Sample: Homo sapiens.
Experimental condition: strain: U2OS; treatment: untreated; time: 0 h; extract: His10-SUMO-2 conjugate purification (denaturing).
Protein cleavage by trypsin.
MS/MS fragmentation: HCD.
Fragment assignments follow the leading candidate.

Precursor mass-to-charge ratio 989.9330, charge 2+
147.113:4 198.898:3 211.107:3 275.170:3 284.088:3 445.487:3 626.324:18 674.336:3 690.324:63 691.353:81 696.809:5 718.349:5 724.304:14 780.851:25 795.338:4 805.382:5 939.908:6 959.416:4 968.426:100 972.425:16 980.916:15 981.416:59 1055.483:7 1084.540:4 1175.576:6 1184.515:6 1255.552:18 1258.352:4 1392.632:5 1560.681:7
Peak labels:
147.11 → y1
275.17 → y2
718.35 → y8
805.38 → y9
968.43 → y10
1055.48 → y11
1184.52 → y12
1255.55 → y13
1392.63 → y14
696.81 → y14++
1560.68 → y16
780.85 → y16++
939.91 → y20++
724.30 → b8
795.34 → b9
980.92 → parent-H2O++
981.42 → parent-NH3++
Call: (carb)-GSSGSPAHAESYSSGGGGQQK
Estimated probability: 0.99
Mass error: +5.1 ppm; Observed mass: 1977.851 Da